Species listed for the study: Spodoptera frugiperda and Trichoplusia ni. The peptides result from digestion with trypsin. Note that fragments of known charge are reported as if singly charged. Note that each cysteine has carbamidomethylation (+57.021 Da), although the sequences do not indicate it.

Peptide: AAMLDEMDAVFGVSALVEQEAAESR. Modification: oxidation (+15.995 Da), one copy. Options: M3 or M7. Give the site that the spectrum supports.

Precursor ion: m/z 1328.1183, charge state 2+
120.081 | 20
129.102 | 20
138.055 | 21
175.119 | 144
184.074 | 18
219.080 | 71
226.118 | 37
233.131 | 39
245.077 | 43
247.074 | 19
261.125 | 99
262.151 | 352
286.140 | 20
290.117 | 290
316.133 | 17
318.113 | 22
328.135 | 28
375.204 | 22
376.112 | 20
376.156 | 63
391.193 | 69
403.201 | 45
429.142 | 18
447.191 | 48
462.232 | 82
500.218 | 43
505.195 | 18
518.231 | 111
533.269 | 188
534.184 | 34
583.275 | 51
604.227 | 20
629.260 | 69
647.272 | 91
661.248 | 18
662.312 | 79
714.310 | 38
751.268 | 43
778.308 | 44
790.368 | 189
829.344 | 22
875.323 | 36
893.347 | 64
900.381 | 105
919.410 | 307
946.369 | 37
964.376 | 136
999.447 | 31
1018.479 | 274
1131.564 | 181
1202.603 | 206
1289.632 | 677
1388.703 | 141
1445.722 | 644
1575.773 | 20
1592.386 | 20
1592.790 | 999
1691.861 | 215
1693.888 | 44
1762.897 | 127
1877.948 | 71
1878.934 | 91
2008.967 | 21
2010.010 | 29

Supporting ion data: b3 at 290.117, b5 at 518.231 and b6 at 647.272. Fit: M3, not M7. The modification is on M3: AAM[+15.9949]LDEMDAVFGVSALVEQEAAESR.

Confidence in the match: 0.99
Marked peaks:
- immonium F, 120.081
- y1, 175.119
- int. AM[+15.9949], 219.080
- b3-CH4SO, 226.118
- int. M[+15.9949]L-CO, 233.131
- int. DE, 245.077
- int. MD, 247.074
- int. M[+15.9949]L, 261.125
- y2, 262.151
- int. DAV, 286.140
- b3, 290.117
- int. MDA, 318.113
- a4, 375.204
- int. M[+15.9949]LD, 376.156
- y3, 391.193
- b4, 403.201
- int. AM[+15.9949]LD, 447.191
- y4, 462.232
- b5-H2O, 500.218
- int. M[+15.9949]LDE, 505.195
- b5, 518.231
- y5, 533.269
- b6-CH4SO, 583.275
- b6-H2O, 629.260
- b6, 647.272
- y6, 662.312
- b7-CH4SO, 714.310
- b7, 778.308
- y7, 790.368
- b8-CH4SO, 829.344
- b8-H2O, 875.323
- b8, 893.347
- b9-CH4SO, 900.381
- y8, 919.410
- b9-H2O, 946.369
- b9, 964.376
- b10-CH4SO, 999.447
- y9, 1018.479
- y10, 1131.564
- y11, 1202.603
- y12, 1289.632
- y13, 1388.703
- y14, 1445.722
- y15-NH3, 1575.773
- y15, 1592.790
- y16, 1691.861
- y17, 1762.897
- y19, 2008.967